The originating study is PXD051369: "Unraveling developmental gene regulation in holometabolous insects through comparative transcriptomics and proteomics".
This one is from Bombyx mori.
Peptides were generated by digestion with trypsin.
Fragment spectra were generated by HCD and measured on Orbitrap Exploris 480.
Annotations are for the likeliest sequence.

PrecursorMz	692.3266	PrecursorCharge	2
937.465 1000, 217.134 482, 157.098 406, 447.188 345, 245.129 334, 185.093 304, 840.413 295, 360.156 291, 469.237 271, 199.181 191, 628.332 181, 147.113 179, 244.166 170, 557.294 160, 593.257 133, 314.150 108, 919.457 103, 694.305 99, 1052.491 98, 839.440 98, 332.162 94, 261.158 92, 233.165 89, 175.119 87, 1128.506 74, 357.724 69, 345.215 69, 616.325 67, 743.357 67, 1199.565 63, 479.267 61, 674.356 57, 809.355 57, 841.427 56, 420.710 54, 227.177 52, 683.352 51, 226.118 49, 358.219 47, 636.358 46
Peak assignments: y9 at 937.465; PF-CO internal at 217.134; a2 at 157.098; b4 at 447.188; PF internal at 245.129; b2 at 185.093; y8 at 840.413; PFD internal at 360.156; y9++ at 469.237; y6 at 628.332; y1 at 147.113; y2 at 244.166; y5 at 557.294; PPDAPD internal at 593.257; b3-H2O at 314.150; y9-H2O at 919.457; y10 at 1052.491; b3 at 332.162; y3 at 345.215; y7 at 743.357; y11 at 1199.565; b8-H2O at 809.355; y8++ at 420.710
Call: SPFDPPDAPDTPK, almost certain
Formula: C62H90N14O22
Monoisotopic mass: 1382.6354 Da
Intensity explained: 80%
Cleavages seen: 10 of 12
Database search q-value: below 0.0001